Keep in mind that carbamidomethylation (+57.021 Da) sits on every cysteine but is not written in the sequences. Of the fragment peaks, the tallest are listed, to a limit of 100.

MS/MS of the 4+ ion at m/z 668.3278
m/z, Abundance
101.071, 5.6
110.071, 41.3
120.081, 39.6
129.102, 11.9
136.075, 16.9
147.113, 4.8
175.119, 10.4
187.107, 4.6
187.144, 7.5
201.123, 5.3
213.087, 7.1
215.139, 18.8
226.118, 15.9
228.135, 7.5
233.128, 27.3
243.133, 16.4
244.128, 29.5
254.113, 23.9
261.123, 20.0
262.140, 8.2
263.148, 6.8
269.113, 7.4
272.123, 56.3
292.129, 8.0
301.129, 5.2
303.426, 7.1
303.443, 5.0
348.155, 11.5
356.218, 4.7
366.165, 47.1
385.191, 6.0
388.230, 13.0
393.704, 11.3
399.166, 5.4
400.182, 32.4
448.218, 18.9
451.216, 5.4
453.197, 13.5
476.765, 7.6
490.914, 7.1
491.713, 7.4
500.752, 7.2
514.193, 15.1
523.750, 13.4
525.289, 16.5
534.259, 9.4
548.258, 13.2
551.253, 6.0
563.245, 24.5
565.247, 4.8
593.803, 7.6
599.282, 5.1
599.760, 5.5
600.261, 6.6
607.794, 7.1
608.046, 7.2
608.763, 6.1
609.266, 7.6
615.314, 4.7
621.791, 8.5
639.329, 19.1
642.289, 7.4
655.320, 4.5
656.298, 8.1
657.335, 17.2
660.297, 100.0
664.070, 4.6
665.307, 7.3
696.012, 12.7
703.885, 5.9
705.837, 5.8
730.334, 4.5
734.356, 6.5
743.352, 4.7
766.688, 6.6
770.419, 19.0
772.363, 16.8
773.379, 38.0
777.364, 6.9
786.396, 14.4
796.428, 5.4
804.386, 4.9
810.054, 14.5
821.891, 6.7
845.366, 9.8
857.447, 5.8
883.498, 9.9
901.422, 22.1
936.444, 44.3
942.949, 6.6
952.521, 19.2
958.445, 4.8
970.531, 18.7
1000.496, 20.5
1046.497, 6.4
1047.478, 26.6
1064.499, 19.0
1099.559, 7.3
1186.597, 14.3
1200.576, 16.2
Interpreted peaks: y1 +R = 175.119 | y3 +NV = 388.230 | y4 +H = 525.289 | y4^2 = 263.148 | y5 +N = 639.329 | y6 +F = 786.396 | y6^2 = 393.704 | y7 +D = 901.422 | y7^2 = 451.216 | y8 +V = 1000.496 | y8^2 = 500.752 | y9 +V = 1099.559 | y10 +S = 1186.597 | y10^2 = 593.803 | y12^3 +HF = 490.914 | y19^3 = 772.363 | y20^3 +L = 810.054 | y20^4 = 607.794 | b2 +(+27.99)-TI = 243.133 | b3 +L = 356.218 | b10 = 1200.576 | b16^2 = 942.949 | y6-NH3^2 = 385.191 | b13-H2O^2 = 777.364 | b18-H2O^2 = 1064.499 | a2 = 215.139 | precursor-NH3^4 = 664.070 | Imm-H = 110.071 | Imm-F = 120.081 | y20^4+i = 608.046
Interpretation: (+27.99)-TILDDLRTEDHFSVVDFNHNVR
Match probability: 0.55
Could also be: T(+27.99)ILDDLRTEDHFSVVDFNHNVR, 0.15; TILDDLRT(+27.99)EDHFSVVDFNHNVR, 0.05

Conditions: The protease here was trypsin. Spectrometer: Q Exactive HF-X.